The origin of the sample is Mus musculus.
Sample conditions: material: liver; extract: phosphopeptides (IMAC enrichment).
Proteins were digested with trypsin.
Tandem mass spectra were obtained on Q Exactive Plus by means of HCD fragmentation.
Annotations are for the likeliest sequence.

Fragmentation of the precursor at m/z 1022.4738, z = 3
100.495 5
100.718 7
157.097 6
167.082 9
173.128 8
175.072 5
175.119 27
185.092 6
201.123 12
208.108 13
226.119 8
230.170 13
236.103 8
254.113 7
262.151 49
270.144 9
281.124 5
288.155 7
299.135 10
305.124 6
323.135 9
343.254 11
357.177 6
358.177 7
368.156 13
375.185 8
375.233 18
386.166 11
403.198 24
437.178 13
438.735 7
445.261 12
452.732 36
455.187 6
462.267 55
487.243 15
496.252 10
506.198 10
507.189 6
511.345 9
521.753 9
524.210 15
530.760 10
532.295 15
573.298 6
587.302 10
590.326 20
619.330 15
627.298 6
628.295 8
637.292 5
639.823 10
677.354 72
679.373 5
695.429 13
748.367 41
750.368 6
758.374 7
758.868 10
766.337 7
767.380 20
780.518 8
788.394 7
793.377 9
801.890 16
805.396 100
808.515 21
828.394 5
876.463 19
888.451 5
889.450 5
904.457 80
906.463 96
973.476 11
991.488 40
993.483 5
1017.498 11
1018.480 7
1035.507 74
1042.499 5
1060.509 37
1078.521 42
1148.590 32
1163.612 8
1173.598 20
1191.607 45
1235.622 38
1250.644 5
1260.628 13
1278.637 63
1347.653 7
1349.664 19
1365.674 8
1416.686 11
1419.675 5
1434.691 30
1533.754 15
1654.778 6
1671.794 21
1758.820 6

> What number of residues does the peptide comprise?
Peptide length = 27 residues.

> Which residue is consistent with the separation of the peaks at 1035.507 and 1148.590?
Between the peaks lies a gap of 113.083, matching leucine or isoleucine (L/I), for which the residue mass is 113.084.

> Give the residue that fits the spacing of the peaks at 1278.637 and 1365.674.
The peaks are 87.037 apart, matching serine (S) with residue mass 87.032.

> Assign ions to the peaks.
m/z 175.119: y1+ +R
m/z 262.151: y2+ +S
m/z 375.233: y3+ +L
m/z 462.267: y4+ +S
m/z 590.326: y5+ +Q
m/z 677.354: y6+ +S
m/z 906.463: y8+ +TQ
m/z 1035.507: y9+ +E
m/z 1148.590: y10+ +L
m/z 1235.622: y11+ +S
m/z 1349.664: y12+ +N
m/z 1533.754: y14+ +PS
m/z 767.380: y14++
m/z 445.261: b2+ +(tmt)-SQ
m/z 532.295: b3+ +S
m/z 619.330: b4+ +S
m/z 748.367: b5+ +E
m/z 805.396: b6+ +G
m/z 904.457: b7+ +V
m/z 991.488: b8+ +S
m/z 1078.521: b9+ +S
m/z 1191.607: b10+ +L
m/z 1278.637: b11+ +S
m/z 1365.674: b12+ +S
m/z 573.298: y5-NH3+
m/z 788.394: y7-NH3+
m/z 888.451: y8-H2O+
m/z 1017.498: y9-H2O+
m/z 1018.480: y9-NH3+
m/z 1419.675: y13-NH3+
m/z 758.374: y14-H2O++
m/z 758.868: y14-NH3++
m/z 801.890: y15-H3PO4++
m/z 973.476: b8-H2O+
m/z 1060.509: b9-H2O+
m/z 1173.598: b10-H2O+
m/z 1260.628: b11-H2O+
m/z 1347.653: b12-H2O+
m/z 1434.691: b13-H3PO4+
m/z 876.463: a7+
m/z 1163.612: a10+
m/z 1250.644: a11+
m/z 157.097: internal-GV
m/z 167.082: internal-PS-H2O
m/z 173.128: internal-SL-CO
m/z 175.072: internal-SS
m/z 185.092: internal-PS
m/z 201.123: internal-SL
m/z 270.144: internal-SSL-H2O
m/z 281.124: internal-PSN-H2O
m/z 288.155: internal-SSL
m/z 299.135: internal-PSN
m/z 375.185: internal-SSLS
m/z 386.166: internal-PSNS
m/z 628.295: internal-PSNSLE
m/z 230.170: tag ion
m/z 889.450: y8-H2O+ isotope

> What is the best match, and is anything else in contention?
(tmt)-SQSSEGVSSLSSS(ph)PSNSLETQSQSLSR - 0.98

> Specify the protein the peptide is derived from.
Ubiquitin conjugation factor E4 B (Ube4b, Q9ES00), residues 76 to 102 (shared; other genes: 2).

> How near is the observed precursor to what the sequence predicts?
Error -1.3 ppm vs. calculated m/z 1022.4752.

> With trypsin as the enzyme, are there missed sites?
No missed sites.